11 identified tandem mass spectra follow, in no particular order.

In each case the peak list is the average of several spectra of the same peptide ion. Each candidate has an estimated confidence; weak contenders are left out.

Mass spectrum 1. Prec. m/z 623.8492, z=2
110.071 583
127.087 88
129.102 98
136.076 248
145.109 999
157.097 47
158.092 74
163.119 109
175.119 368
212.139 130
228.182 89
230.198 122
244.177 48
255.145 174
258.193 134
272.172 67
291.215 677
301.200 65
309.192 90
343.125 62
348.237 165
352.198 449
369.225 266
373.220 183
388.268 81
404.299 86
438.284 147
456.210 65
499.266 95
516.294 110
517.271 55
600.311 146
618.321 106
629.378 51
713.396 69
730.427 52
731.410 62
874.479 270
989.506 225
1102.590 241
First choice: (itraq4)-IDGSTIFPPR 99%
Matched peaks: 175.119 = y1 +R, 272.172 = y2 +P, 369.225 = y3 +P, 516.294 = y4 +F, 629.378 = y5 +I, 730.427 = y6 +T, 874.479 = y8 +GS, 989.506 = y9 +D, 258.193 = b1 +(itraq4)-I, 373.220 = b2 +D, 517.271 = b4 +GS, 618.321 = b5 +T, 731.410 = b6 +I, 158.092 = y1-17, 255.145 = y2-17, 352.198 = y3-17, 499.266 = b4-18, 600.311 = b5-18, 713.396 = b6-18, 230.198 = a1, 145.109 = intact tag

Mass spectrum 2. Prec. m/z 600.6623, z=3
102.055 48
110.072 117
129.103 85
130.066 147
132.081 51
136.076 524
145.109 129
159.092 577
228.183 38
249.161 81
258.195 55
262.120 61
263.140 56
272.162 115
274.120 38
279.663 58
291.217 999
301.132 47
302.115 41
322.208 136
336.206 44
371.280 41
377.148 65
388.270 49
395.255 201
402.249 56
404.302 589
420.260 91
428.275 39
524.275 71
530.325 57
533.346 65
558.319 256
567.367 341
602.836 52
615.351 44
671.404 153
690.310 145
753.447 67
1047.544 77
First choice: (itraq4)-IHYIFNDWYIK(itraq4) 99%
Matched peaks: 291.217 = y1 +K(itraq4), 404.302 = y2 +I, 567.367 = y3 +Y, 753.447 = y4 +W, 258.195 = b1 +(itraq4)-I, 395.255 = b2 +H, 558.319 = b3 +Y, 279.663 = b3^2, 671.404 = b4 +I, 336.206 = b4^2, 1047.544 = b7 +FND, 524.275 = b7^2, 530.325 = a3, 262.120 = int(FN), 274.120 = int(DW-28), 301.132 = int(HY), 302.115 = int(DW), 377.148 = int(FND), 110.072 = imm. H, 136.076 = imm. Y, 159.092 = imm. W, 145.109 = intact tag

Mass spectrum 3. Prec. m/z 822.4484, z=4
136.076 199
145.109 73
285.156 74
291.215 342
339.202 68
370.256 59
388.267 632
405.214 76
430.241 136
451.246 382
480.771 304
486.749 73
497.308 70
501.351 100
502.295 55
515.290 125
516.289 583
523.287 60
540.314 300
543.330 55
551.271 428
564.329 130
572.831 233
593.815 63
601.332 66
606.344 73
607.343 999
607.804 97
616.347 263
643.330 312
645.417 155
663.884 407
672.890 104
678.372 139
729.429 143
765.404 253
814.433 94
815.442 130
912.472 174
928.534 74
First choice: (itraq4)-K(itraq4)LDSNNAISLLVAEQYIDVFSNIC(cam)K(itraq4) 99%
Matched peaks: 291.215 = y1 +K(itraq4), 451.246 = y2 +C(cam), 564.329 = y3 +I, 678.372 = y4 +N, 765.404 = y5 +S, 912.472 = y6 +F, 645.417 = b3 +(itraq4)-K(itraq4)LD, 480.771 = b6^2 +SNN, 516.289 = b7^2 +A, 572.831 = b8^2 +I, 616.347 = b9^2 +S, 672.890 = b10^2 +L, 729.429 = b11^2 +L, 607.343 = b9-18^2, 663.884 = b10-18^2, 405.214 = int(QYI), 136.076 = imm. Y, 145.109 = intact tag

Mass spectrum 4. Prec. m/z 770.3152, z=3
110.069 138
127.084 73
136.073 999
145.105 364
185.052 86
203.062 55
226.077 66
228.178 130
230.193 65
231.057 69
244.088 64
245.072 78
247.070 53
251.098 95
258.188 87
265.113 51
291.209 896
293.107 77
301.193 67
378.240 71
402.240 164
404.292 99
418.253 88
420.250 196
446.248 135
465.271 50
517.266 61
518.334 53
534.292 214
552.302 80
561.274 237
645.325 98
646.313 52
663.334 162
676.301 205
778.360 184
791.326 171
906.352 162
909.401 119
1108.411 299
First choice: (itraq4)-IGMDDDDSDYEMDENEK(itraq4) 99%
Matched peaks: 291.209 = y1 +K(itraq4), 420.250 = y2 +E, 534.292 = y3 +N, 663.334 = y4 +E, 778.360 = y5 +D, 909.401 = y6 +M, 258.188 = b1 +(itraq4)-I, 446.248 = b3 +GM, 561.274 = b4 +D, 676.301 = b5 +D, 791.326 = b6 +D, 906.352 = b7 +D, 1108.411 = b9 +SD, 402.240 = y2-18, 517.266 = y3-17, 645.325 = y4-18, 646.313 = y4-17, 230.193 = a1, 418.253 = a3, 185.052 = int(DS-18), 203.062 = int(DS), 226.077 = int(EN-18), 231.057 = int(DD), 244.088 = int(EN), 245.072 = int(DE), 247.070 = int(MD), 265.113 = int(YE-28), 293.107 = int(YE), 136.073 = imm. Y, 145.105 = intact tag

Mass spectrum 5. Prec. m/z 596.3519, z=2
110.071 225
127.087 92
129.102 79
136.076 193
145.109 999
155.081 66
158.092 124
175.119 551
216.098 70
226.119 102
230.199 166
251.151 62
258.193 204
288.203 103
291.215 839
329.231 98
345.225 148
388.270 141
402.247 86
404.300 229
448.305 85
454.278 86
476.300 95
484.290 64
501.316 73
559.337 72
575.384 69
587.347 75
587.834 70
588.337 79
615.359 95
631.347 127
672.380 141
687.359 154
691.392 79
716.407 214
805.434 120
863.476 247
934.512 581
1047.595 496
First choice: (itraq4)-LAFTNNVIR 99%
Matched peaks: 175.119 = y1 +R, 288.203 = y2 +I, 501.316 = y4 +NV, 615.359 = y5 +N, 716.407 = y6 +T, 863.476 = y7 +F, 934.512 = y8 +A, 258.193 = b1 +(itraq4)-L, 329.231 = b2 +A, 476.300 = b3 +F, 691.392 = b5 +TN, 805.434 = b6 +N, 158.092 = y1-17, 484.290 = y4-17, 559.337 = b4-18, 230.199 = a1, 448.305 = a3, 587.347 = p-18^2, 587.834 = p-17^2, 216.098 = int(TN), 145.109 = intact tag, 588.337 = p-17^2 M+1

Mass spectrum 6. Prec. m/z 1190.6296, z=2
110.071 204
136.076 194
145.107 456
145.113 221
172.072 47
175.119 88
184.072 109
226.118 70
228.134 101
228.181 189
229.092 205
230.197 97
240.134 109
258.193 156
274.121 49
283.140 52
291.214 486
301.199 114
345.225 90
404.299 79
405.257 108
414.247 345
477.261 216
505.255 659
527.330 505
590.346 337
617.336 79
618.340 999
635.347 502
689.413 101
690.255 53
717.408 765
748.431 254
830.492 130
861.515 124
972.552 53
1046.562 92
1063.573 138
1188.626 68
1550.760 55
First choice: (itraq4)-ISC(cam)LVITDVGDSDIIK(itraq4)TNE 99%
Matched peaks: 635.347 = y4, 748.431 = y5 +I, 861.515 = y6 +I, 1063.573 = y8 +SD, 1550.760 = y13, 258.193 = b1 +(itraq4)-I, 345.225 = b2 +S, 505.255 = b3 +C(cam), 618.340 = b4 +L, 717.408 = b5 +V, 830.492 = b6 +I, 1046.562 = b8 +TD, 617.336 = y4-18, 230.197 = a1, 477.261 = a3, 590.346 = a4, 689.413 = a5, 274.121 = int(C(cam)L), 145.107 = intact tag

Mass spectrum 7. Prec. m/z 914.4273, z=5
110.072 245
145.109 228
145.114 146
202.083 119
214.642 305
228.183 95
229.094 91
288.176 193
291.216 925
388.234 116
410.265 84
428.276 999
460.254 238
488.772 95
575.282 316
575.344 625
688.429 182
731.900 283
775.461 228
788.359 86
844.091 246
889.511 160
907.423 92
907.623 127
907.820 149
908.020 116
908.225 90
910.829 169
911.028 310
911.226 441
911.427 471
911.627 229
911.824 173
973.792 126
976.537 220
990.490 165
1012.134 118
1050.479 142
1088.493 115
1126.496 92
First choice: (itraq4)-ISDDNK(itraq4)NK(itraq4)DNNSSDK(itraq4)YDC(cam)NDDDNNNTSNSLFHK(itraq4) 99%
Matched peaks: 291.216 = y1 +K(itraq4), 428.276 = y2 +H, 214.642 = y2^2, 575.344 = y3 +F, 288.176 = y3^2, 688.429 = y4 +L, 775.461 = y5 +S, 388.234 = y5^2, 889.511 = y6 +N, 976.537 = y7 +S, 488.772 = y7^2, 460.254 = b3 +(itraq4)-ISD, 575.282 = b4 +D, 731.900 = b9^2, 990.490 = b14^2, 844.091 = b17^3 +K(itraq4)YD, 973.792 = b20^3 +C(cam)ND, 1012.134 = b21^3 +D, 1050.479 = b22^3 +D, 1088.493 = b23^3 +N, 410.265 = y2-18, 910.829 = p-18^5, 911.028 = p-17^5, 202.083 = int(NS), 229.094 = int(NN), 110.072 = imm. H, 145.109 = intact tag, 911.226 = p-17^5 M+1, 911.427 = p-17^5 M+2, 911.627 = p-17^5 M+3

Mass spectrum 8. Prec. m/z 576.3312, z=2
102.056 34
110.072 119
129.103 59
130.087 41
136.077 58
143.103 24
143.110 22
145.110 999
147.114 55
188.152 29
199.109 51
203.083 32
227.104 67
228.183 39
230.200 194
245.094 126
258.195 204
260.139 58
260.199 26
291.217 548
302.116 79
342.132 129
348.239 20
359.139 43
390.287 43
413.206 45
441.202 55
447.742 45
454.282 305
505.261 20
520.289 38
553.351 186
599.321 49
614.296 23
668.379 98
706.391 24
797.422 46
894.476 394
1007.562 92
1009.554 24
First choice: (itraq4)-LPEDVYK(itraq4) 99%
Matched peaks: 291.217 = y1 +K(itraq4), 454.282 = y2 +Y, 553.351 = y3 +V, 668.379 = y4 +D, 797.422 = y5 +E, 894.476 = y6 +P, 447.742 = y6^2, 258.195 = b1 +(itraq4)-L, 599.321 = b4 +PED, 230.200 = a1, 199.109 = int(PE-28), 227.104 = int(PE), 342.132 = int(PED), 441.202 = int(PEDV), 102.056 = imm. E, 136.077 = imm. Y, 145.110 = intact tag

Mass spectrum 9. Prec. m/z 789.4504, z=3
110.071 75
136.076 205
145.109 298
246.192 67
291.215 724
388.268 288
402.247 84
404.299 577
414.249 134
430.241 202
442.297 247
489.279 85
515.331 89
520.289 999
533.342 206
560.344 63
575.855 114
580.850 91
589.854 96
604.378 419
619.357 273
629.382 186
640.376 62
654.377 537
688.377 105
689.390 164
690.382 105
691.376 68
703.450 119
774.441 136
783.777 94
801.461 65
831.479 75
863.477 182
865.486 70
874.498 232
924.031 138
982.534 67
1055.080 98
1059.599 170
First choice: (itraq4)-IFDVSLSK(itraq4)EPVC(cam)VAELK(itraq4) 99%
Matched peaks: 291.215 = y1 +K(itraq4), 404.299 = y2 +L, 533.342 = y3 +E, 604.378 = y4 +A, 703.450 = y5 +V, 863.477 = y6 +C(cam), 1059.599 = y8 +PV, 774.441 = y11^2 +SK(itraq4)E, 874.498 = y13^2 +SL, 924.031 = y14^2 +V, 1055.080 = y16^2 +FD, 520.289 = b3 +(itraq4)-IFD, 619.357 = b4 +V, 589.854 = b8^2, 654.377 = b9^2 +E, 515.331 = y3-18, 865.486 = y13-18^2, 688.377 = b5-18, 801.461 = b6-18, 580.850 = b8-18^2, 783.777 = p-17^3, 402.247 = int(K(itraq4)E), 489.279 = int(SK(itraq4)E), 560.344 = int(SLSK(itraq4)), 145.109 = intact tag

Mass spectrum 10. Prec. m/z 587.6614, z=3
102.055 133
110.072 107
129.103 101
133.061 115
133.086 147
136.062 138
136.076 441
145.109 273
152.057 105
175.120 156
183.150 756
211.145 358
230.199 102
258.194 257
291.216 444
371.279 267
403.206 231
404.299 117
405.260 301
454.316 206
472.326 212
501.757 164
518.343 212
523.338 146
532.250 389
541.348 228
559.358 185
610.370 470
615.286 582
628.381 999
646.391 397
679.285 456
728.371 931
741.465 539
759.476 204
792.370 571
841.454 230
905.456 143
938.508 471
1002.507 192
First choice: (itraq4)-ILTSSLPIIM(ox)ENNR 99%
Matched peaks: 175.120 = y1 +R, 403.206 = y3 +NN, 532.250 = y4 +E, 679.285 = y5 +M(ox), 792.370 = y6 +I, 905.456 = y7 +I, 1002.507 = y8 +P, 501.757 = y8^2, 258.194 = b1 +(itraq4)-I, 371.279 = b2 +L, 472.326 = b3 +T, 559.358 = b4 +S, 646.391 = b5 +S, 759.476 = b6 +L, 615.286 = y5-64, 728.371 = y6-64, 841.454 = y7-64, 938.508 = y8-64, 454.316 = b3-18, 541.348 = b4-18, 628.381 = b5-18, 741.465 = b6-18, 230.199 = a1, 183.150 = int(LP-28), 211.145 = int(LP), 102.055 = imm. E, 145.109 = intact tag

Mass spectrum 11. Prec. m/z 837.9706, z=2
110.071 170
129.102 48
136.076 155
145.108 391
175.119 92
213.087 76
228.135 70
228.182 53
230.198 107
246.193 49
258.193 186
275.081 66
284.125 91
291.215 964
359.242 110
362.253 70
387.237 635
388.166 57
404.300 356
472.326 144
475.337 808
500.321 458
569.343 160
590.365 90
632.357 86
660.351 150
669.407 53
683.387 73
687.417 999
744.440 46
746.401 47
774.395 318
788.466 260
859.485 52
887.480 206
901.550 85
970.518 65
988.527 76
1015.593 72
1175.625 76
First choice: (itraq4)-LEIC(cam)NLTPDALK(itraq4) 99%
Matched peaks: 291.215 = y1 +K(itraq4), 404.300 = y2 +L, 475.337 = y3 +A, 590.365 = y4 +D, 687.417 = y5 +P, 788.466 = y6 +T, 901.550 = y7 +L, 1015.593 = y8 +N, 1175.625 = y9 +C(cam), 258.193 = b1 +(itraq4)-L, 387.237 = b2 +E, 500.321 = b3 +I, 660.351 = b4 +C(cam), 774.395 = b5 +N, 887.480 = b6 +L, 988.527 = b7 +T, 669.407 = y5-18, 970.518 = b7-18, 230.198 = a1, 359.242 = a2, 472.326 = a3, 632.357 = a4, 746.401 = a5, 859.485 = a6, 213.087 = int(PD), 228.135 = int(NL), 275.081 = int(C(cam)N), 284.125 = int(PDA), 388.166 = int(IC(cam)N), 145.108 = intact tag

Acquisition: In terms of species, the sample is from Plasmodium falciparum. Note that fragmentation was by HCD.